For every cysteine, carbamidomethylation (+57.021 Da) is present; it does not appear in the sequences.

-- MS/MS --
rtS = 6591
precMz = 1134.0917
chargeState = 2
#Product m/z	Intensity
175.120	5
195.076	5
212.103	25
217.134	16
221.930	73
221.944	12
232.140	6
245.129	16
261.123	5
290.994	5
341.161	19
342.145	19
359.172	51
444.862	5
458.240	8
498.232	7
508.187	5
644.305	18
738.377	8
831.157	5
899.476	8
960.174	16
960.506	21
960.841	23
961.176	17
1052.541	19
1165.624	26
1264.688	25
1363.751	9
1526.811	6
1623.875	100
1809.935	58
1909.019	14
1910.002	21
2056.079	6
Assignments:
1623.875 → y14
1809.935 → y16
359.172 → b3
1165.624 → y10
1264.688 → y11
212.103 → b2
342.145 → b3-17
341.161 → b3-18
1052.541 → y9
644.305 → b6
217.134 → PF-28 internal
245.129 → PF internal
1909.019 → y17
1363.751 → y12
738.377 → y6
458.240 → b4
498.232 → b5-17
2056.079 → y18
1526.811 → y13
232.140 → y2
175.120 → y1
195.076 → b2-17
261.123 → PY internal
Possible sequences:
1. NPFVGEPYVVLSQVYLTEGR (99%)
PTMs: none
Theoretical neutral mass: 2266.1634 Da

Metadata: The sample is from Cajanus cajan. Conditions of this sample: material: leaf. Digest: trypsin. The data come from Q Exactive HF.